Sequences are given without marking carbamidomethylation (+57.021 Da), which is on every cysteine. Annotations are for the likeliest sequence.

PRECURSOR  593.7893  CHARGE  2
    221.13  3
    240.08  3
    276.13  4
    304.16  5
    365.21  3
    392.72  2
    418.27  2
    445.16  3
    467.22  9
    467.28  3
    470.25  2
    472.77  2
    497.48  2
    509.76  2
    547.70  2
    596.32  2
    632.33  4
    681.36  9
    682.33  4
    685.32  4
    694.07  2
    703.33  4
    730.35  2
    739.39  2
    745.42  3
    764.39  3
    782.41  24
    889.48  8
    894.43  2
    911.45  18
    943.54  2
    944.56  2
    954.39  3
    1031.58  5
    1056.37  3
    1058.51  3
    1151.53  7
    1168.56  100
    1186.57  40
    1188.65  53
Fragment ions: b2 at 276.13; y2 at 304.16; y3 at 467.22; y4 at 681.36; b5-NH3 at 703.33; y5-H2O at 764.39; y5 at 782.41; y6-NH3 at 894.43; y6 at 911.45; y7 at 1058.51; parent at 1186.57
Best hit: QFETK[+86.0368]YER
Assignment confidence: highly likely
Runners-up: none
Mods: hydroxyisobutyrylation on K5; Monoisotopic mass: 1185.5666 Da; Explained intensity: 34%; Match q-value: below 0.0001; Neutral mass: 1185.564 Da; Order not fixed by the main ion series: E7-R8

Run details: The biological source of the sample is Mus musculus. Experimental condition: material: kidney. Enzyme: trypsin. Which instrument? timsTOF Pro. Processing: isotope clusters collapsed and converted to charge 1; other peaks left as measured.